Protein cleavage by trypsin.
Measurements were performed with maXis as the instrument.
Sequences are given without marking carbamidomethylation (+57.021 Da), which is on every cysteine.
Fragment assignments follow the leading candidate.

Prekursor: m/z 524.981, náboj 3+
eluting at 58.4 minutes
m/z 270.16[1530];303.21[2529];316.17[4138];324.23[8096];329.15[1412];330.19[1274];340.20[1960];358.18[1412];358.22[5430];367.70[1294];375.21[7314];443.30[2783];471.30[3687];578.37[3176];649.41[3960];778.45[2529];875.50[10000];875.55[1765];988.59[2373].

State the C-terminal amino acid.
Lysine, i.e. K.

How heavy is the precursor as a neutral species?
1571.921 Da, found by subtracting 1.00728 from the m/z and multiplying the difference by 3.

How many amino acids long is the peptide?
14 residues in total.

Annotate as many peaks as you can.
875.50: y8
324.23: int PLL
375.21: b3
358.22: int LFP
649.41: y6
471.30: int LFPL
578.37: y5
303.21: y3
778.45: y7
988.59: y9

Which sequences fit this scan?
NLFPLLPEAFKGVK
How sure: 0.99